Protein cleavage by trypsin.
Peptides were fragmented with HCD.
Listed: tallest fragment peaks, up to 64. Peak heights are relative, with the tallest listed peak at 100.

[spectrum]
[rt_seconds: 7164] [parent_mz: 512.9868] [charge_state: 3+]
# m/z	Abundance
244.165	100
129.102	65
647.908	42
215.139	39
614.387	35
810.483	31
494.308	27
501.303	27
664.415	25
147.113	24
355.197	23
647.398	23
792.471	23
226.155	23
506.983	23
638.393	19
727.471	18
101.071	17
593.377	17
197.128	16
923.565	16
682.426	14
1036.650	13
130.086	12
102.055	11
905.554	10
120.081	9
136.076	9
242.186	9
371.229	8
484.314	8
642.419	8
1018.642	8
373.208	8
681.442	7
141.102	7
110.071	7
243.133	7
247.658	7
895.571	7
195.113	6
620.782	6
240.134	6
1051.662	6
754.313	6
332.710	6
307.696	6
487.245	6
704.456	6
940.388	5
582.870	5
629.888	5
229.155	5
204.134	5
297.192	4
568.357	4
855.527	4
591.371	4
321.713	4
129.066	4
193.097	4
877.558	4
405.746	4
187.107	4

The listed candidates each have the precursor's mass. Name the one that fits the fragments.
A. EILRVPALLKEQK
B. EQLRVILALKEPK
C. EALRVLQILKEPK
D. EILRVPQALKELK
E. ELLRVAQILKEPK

E

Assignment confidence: 0.99
Ions assigned: y1 at 147.113, y2 at 244.165, y3 at 373.208, y3(2+) at 187.107, y4 at 501.303, y5 at 614.387, y5(2+) at 307.696, y6 at 727.471, y7 at 855.527, y10(2+) at 591.371, y11(2+) at 647.908, y12(2+) at 704.456, b2 at 243.133, b6 at 682.426, b7 at 810.483, b7(2+) at 405.746, b8 at 923.565, b9 at 1036.650, b11(2+) at 647.398, y1-H2O at 129.102, y1-NH3 at 130.086, y2-H2O at 226.155, y3-H2O at 355.197, b4-H2O at 494.308, b4-H2O(2+) at 247.658, b5-H2O at 593.377, b5-H2O(2+) at 297.192, b6-H2O at 664.415, b6-H2O(2+) at 332.710, b7-H2O at 792.471, b8-H2O at 905.554, b9-H2O at 1018.642, b11-H2O(2+) at 638.393, a1 at 102.055, a2 at 215.139, a8 at 895.571, p-H2O(3+) at 506.983, int LK at 242.186, int LKE at 371.229, int ILKE at 484.314, imm Q at 101.071